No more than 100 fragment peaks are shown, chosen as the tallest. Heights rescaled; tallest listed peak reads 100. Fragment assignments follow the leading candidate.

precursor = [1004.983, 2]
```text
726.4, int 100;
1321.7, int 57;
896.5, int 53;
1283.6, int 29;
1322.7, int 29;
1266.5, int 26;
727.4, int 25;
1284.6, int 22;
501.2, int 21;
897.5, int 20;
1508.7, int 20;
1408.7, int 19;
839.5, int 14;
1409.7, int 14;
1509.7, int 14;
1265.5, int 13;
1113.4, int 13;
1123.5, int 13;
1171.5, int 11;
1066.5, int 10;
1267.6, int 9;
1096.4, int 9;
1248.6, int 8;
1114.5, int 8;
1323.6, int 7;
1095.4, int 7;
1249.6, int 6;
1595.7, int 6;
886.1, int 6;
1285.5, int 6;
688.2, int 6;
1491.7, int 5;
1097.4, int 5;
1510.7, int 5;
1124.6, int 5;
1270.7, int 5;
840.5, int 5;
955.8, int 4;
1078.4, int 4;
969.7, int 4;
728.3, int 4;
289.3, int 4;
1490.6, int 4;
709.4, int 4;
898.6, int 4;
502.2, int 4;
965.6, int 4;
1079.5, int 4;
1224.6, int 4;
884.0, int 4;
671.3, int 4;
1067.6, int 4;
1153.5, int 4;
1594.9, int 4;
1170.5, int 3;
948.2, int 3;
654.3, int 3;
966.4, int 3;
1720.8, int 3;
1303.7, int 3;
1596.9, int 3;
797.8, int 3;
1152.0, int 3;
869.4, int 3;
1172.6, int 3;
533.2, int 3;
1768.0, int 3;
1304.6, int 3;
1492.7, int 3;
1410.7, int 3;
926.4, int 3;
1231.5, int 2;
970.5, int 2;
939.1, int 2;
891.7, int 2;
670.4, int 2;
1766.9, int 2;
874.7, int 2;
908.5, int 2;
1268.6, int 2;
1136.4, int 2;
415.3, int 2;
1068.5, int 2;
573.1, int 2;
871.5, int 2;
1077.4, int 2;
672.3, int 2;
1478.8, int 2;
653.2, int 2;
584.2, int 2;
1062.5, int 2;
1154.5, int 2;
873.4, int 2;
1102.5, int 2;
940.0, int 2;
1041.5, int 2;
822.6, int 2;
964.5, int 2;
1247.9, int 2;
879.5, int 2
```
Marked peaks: y4 501.2 | y6 +PQ 726.4 | y7 +L 839.5 | y8 +G 896.5 | y10 +GI 1066.5 | y11 +G 1123.5 | y12 +T 1224.6 | y13 +P 1321.7 | y14 +S 1408.7 | y15 +W 1594.9 | y17 +GD 1766.9 | y17++ 884.0 | b4 415.3 | b6 +WS 688.2 | b11 1113.4 | b12 +G 1170.5 | b13 +L 1283.6 | b15 +PQ 1508.7 | b17 +PD 1720.8 | y6-NH3 709.4 | y13-H2O 1303.7 | b5-NH3 584.2 | b6-H2O 670.4 | b6-NH3 671.3 | b8-NH3 869.4 | b9-NH3 926.4 | b11-H2O 1095.4 | b11-NH3 1096.4 | b12-NH3 1153.5 | b13-H2O 1265.5 | b13-NH3 1266.5 | b15-H2O 1490.6 | b15-NH3 1491.7 | y4 isotope 502.2 | b6-NH3 isotope 672.3 | y6 isotope 727.4 | y7 isotope 840.5 | y8 isotope 897.5 | y10 isotope 1067.6 | b11-NH3 isotope 1097.4 | b11 isotope 1114.5 | y11 isotope 1124.6 | b12-NH3 isotope 1154.5 | b13-NH3 isotope 1267.6 | b13 isotope 1284.6 | y13 isotope 1322.7 | y14 isotope 1409.7 | b15-NH3 isotope 1492.7 | b15 isotope 1509.7 | y17 isotope 1768.0
Best hit: NQGDWSPTGGIGLPQPDNR - very high, 99%
Mods: none | Chemical formula: C85H129N27O30 | Bond coverage: 12 of 18 | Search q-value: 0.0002 | Protein match: LD12305p (Dmel\CG4115, Q9VGA3) | Organism: Drosophila melanogaster | Order not shown by the fragments: N1-Q2, G3-D4, G10-I11, P14-Q15, P16-D17, N18-R19

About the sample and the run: The sample material stems from Drosophila melanogaster. Conditions of this sample: material: whole larvae; genotype: act-Gal4, Gal80ts > UAS-Ihog-RFP; treatment: RFP-Trap pull-down of Ihog-RFP; time: 18 h transgene expression; extract: RFP-Trap immunoprecipitate. Peptides were produced with trypsin as the protease. Acquisition details: instrument LTQ Orbitrap Velos, fragmentation CID. Fragment masses are of low resolution, good to about 0.5 m/z.